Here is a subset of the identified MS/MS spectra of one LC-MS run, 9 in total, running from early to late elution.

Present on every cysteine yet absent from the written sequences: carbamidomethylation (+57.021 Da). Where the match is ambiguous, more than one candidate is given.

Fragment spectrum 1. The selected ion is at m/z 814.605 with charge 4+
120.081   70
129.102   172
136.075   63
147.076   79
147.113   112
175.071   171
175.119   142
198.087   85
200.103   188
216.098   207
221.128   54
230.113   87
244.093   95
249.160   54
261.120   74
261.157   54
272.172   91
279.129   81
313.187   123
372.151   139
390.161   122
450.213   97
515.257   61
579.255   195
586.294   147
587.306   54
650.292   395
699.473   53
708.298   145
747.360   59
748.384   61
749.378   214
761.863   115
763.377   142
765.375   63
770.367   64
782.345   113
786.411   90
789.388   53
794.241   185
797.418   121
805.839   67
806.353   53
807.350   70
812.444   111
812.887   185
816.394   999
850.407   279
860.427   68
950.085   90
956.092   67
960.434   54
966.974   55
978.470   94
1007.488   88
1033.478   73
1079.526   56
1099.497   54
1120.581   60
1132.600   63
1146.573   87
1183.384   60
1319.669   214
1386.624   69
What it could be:
#1 SSSQPSSCCSDPSKPGGNVEGATQSLAEQM(ox)R (90%)
PTMs: oxidation on M30
Chemical formula: C126H207N41O54S3
Peak annotations: {"147.076": "a2", "175.071": "b2", "175.119": "y1", "230.113": "internal GAT", "244.093": "b3-H2O", "313.187": "internal PSK", "372.151": "b4-H2O", "390.161": "b4", "450.213": "y3", "515.257": "y4-CH4SO", "579.255": "y4", "586.294": "y5-CH4SO", "650.292": "y5", "763.377": "y6", "786.411": "y7-CH4SO", "850.407": "y7", "956.092": "y27³⁺", "978.470": "y8"}

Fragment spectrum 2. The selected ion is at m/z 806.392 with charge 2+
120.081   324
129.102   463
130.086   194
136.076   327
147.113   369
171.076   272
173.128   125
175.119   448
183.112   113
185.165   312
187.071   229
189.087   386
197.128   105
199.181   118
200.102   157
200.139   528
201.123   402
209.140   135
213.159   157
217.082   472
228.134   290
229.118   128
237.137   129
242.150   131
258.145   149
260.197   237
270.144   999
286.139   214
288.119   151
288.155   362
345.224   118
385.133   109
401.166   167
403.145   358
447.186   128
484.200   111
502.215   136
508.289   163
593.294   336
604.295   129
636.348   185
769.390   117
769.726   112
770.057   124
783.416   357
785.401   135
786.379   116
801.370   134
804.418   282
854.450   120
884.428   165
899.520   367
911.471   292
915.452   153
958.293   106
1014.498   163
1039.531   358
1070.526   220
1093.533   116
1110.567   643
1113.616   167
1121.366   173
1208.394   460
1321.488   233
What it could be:
#1 SEADVAQQFQYAVR (99%)
PTMs: none
Chemical formula: C70H106N20O24
Peak annotations: {"120.081": "imm(F)", "136.076": "imm(Y)", "175.119": "y1", "189.087": "a2", "217.082": "b2", "286.139": "internal ADV", "288.119": "b3", "345.224": "y3", "385.133": "b4-H2O", "403.145": "b4", "484.200": "b5-H2O", "502.215": "b5", "508.289": "y4", "636.348": "y5", "783.416": "y6", "911.471": "y7", "1039.531": "y8", "1093.533": "y9-NH3", "1110.567": "y9"}

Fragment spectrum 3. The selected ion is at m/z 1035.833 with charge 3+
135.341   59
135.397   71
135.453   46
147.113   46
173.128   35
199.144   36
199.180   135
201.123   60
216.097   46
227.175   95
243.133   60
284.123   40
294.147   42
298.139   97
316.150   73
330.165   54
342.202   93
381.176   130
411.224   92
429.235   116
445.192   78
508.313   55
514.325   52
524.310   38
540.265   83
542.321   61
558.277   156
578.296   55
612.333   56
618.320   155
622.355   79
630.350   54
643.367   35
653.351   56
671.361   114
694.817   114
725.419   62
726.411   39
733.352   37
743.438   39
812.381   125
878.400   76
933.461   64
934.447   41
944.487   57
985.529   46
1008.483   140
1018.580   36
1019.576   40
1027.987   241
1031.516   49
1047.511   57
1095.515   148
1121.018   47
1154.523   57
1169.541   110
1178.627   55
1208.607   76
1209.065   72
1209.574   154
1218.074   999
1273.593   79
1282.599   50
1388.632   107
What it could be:
#1 LLDSLEPPGEPGPSTNIPENDTVDGREEK (90%)
PTMs: none
Chemical formula: C131H209N35O52
Peak annotations: {"147.113": "y1", "173.128": "internal SL-CO", "199.180": "a2", "201.123": "internal SL", "216.097": "internal TN", "227.175": "b2", "243.133": "internal LE", "284.123": "internal PGE", "298.139": "internal LDS-H2O", "316.150": "internal LDS", "330.165": "internal SLE", "342.202": "b3", "381.176": "internal EPPG", "411.224": "b4-H2O", "429.235": "b4", "445.192": "internal DSLE", "514.325": "a5", "524.310": "b5-H2O", "542.321": "b5", "618.320": "y5", "643.367": "a6", "653.351": "b6-H2O", "671.361": "b6", "694.817": "y12²⁺", "733.352": "y6", "933.461": "y8", "1027.987": "y19²⁺", "1121.018": "y21²⁺", "1169.541": "y22²⁺", "1209.065": "y23-H2O²⁺", "1209.574": "y23-H2O²⁺ isotope", "1218.074": "y23²⁺", "1273.593": "y24-H2O²⁺", "1282.599": "y24²⁺", "1388.632": "y12"}

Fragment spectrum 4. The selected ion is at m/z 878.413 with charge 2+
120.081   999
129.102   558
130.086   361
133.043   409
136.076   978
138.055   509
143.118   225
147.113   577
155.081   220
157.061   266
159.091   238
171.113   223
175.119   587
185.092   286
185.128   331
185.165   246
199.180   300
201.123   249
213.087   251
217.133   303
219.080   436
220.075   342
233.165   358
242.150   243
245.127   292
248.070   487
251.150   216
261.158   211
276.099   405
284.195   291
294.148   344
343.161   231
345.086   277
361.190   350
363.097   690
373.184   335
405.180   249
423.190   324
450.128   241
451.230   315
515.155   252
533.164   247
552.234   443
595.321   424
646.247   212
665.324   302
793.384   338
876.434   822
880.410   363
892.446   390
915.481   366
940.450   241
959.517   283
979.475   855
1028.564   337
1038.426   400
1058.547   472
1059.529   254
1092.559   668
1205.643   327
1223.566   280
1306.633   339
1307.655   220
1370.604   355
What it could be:
#1 CSDSTLLSNLLEEM(ox)K (99%)
PTMs: oxidation on M14
Chemical formula: C71H122N18O29S2
Peak annotations: {"129.102": "y1-H2O", "130.086": "y1-NH3", "133.043": "a1", "147.113": "y1", "220.075": "a2", "248.070": "b2", "294.148": "y2", "345.086": "b3-H2O", "363.097": "b3", "405.180": "y3-H2O", "423.190": "y3", "450.128": "b4", "533.164": "b5-H2O", "552.234": "y4", "646.247": "b6-H2O", "892.446": "y7", "915.481": "y8-CH4SO", "979.475": "y8", "1028.564": "y9-CH4SO", "1092.559": "y9", "1205.643": "y10"}

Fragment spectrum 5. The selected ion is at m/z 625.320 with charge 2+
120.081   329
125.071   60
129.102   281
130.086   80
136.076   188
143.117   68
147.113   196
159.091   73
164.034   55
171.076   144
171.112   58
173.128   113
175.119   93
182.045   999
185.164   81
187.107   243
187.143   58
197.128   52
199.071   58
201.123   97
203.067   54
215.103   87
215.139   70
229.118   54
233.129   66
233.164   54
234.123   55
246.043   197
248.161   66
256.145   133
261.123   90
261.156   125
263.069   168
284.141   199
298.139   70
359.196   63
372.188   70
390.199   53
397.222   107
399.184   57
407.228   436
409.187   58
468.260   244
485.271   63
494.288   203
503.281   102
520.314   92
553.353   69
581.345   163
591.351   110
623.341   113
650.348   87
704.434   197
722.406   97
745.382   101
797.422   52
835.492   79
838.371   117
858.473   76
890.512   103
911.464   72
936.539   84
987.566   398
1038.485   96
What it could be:
#1 DM(ox)PWLALPYK (99%)
PTMs: oxidation on M2
Chemical formula: C60H88N12O15S
Peak annotations: {"129.102": "y1-H2O", "130.086": "y1-NH3", "136.076": "imm(Y)", "147.113": "y1", "159.091": "imm(W)", "199.071": "b2-CH4SO", "263.069": "b2", "390.199": "y3-NH3", "397.222": "internal PWL", "407.228": "y3", "468.260": "internal PWLA", "494.288": "y8²⁺", "503.281": "y4-NH3", "520.314": "y4", "581.345": "internal PWLAL", "591.351": "y5", "704.434": "y6", "890.512": "y7", "987.566": "y8"}

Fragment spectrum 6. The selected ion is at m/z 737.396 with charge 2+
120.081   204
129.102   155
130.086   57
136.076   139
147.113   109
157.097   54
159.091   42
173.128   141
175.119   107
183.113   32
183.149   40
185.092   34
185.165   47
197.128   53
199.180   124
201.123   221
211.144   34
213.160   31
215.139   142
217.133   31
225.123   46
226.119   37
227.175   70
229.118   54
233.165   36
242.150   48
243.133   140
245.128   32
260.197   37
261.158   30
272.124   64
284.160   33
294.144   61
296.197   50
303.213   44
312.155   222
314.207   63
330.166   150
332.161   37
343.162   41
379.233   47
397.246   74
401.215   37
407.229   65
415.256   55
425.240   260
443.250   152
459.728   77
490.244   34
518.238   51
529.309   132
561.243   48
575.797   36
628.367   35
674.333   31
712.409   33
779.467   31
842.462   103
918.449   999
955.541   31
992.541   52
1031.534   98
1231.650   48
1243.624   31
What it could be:
#1 ELSLIPFLCPER (99%)
PTMs: only the fixed ones
Chemical formula: C67H108N16O19S
Peak annotations: {"120.081": "imm(F)", "173.128": "internal LS-CO", "175.119": "y1", "183.113": "internal LS-H2O", "183.149": "internal IP-CO", "199.180": "internal LI-CO", "201.123": "internal LS", "211.144": "internal IP", "215.139": "a2", "217.133": "internal PF-CO", "225.123": "b2-H2O", "227.175": "internal LI", "233.165": "internal FL-CO", "243.133": "b2", "245.128": "internal PF", "261.158": "internal FL", "296.197": "internal LSL-H2O", "312.155": "b3-H2O", "314.207": "internal LSL", "330.166": "b3", "401.215": "y3", "415.256": "a4", "425.240": "b4-H2O", "443.250": "b4", "459.728": "y7²⁺", "561.243": "y4", "674.333": "y5", "918.449": "y7", "1031.534": "y8", "1231.650": "y10"}

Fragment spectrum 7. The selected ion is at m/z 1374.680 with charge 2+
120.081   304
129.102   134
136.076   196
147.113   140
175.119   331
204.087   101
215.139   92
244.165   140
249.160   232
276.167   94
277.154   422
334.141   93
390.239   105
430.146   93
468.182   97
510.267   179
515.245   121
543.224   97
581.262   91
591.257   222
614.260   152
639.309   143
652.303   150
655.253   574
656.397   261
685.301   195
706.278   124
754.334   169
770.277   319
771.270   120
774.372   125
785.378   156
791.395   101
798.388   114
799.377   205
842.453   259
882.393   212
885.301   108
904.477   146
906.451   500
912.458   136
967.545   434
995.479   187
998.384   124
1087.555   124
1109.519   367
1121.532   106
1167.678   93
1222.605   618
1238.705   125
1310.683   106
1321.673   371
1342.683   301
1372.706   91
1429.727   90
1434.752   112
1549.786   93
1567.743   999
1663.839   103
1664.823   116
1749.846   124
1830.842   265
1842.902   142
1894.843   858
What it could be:
#1 HSQDLAFLSM(ox)LNDIAAVPATAM(ox)PFR (90%)
PTMs: oxidation on M10 and oxidation on M22
Chemical formula: C121H190N32O37S2
Peak annotations: {"120.081": "imm(F)", "175.119": "y1", "468.182": "b4", "581.262": "b5", "652.303": "b6", "791.395": "y7-H2O", "799.377": "b7", "842.453": "y8-CH4SO", "906.451": "y8", "912.458": "b8", "1342.683": "precursor-CH4SO²⁺", "1749.846": "y16", "1842.902": "b17"}

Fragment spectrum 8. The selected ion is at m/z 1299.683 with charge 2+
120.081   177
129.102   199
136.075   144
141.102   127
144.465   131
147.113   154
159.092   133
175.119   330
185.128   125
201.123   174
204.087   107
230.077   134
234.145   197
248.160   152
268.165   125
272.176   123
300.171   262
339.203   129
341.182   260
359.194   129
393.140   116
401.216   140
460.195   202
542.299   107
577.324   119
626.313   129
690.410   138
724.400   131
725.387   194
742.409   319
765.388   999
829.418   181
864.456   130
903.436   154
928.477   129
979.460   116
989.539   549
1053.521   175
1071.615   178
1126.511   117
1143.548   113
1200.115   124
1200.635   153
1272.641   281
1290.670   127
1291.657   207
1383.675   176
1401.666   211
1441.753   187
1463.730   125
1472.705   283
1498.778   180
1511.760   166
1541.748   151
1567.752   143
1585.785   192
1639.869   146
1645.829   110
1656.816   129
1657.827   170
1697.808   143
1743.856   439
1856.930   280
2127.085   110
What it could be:
#1 SLSALGNVISALAEGSTYVPYRDSK (99%)
PTMs: none
Chemical formula: C114H184N30O39
Peak annotations: {"129.102": "y1-H2O", "136.075": "imm(Y)", "147.113": "y1", "185.128": "internal AL", "201.123": "b2", "234.145": "y2", "341.182": "b4-H2O", "359.194": "b4", "626.313": "b7-NH3", "724.400": "b8-H2O", "725.387": "b8-NH3", "742.409": "b8", "765.388": "y6", "864.456": "y7", "1290.670": "precursor-H2O²⁺", "1401.666": "y12", "1472.705": "y13", "1585.785": "y14", "1656.816": "y15", "1657.827": "y15 isotope", "1743.856": "y16", "1856.930": "y17", "2127.085": "y20"}

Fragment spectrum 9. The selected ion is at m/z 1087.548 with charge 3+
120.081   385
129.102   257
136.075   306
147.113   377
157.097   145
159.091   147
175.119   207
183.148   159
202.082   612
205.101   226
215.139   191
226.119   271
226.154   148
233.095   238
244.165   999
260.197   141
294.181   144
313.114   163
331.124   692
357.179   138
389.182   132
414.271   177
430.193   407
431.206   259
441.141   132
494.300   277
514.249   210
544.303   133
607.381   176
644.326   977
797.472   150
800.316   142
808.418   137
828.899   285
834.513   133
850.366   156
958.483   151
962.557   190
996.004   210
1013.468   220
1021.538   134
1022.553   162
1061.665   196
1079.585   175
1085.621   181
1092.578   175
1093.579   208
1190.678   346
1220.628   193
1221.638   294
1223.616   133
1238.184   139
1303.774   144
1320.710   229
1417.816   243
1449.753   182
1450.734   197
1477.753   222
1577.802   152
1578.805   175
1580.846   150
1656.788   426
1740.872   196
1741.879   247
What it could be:
#1 ITSEISPELFM(ox)QLVPQYYFSNLPPSESK (90%)
PTMs: oxidation on M11
Chemical formula: C150H226N32O47S
Peak annotations: {"120.081": "imm(F)", "129.102": "y1-H2O", "136.075": "imm(Y)", "147.113": "y1", "215.139": "b2", "389.182": "internal M(ox)QL", "544.303": "b5", "644.326": "y6", "828.899": "y14²⁺", "958.483": "y9", "1656.788": "y14"}

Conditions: The specimen is from Homo sapiens. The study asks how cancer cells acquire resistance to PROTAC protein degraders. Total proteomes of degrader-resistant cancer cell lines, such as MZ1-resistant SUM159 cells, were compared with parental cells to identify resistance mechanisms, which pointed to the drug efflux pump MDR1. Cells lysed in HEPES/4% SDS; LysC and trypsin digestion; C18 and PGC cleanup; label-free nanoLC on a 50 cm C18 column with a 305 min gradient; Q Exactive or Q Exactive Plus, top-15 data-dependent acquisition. Experimental condition: strain: SUM159; material: cancer cells; resistance: MZ1-resistant; extract: total proteome. The enzyme used for digestion was trypsin. How were the ions fragmented? By HCD.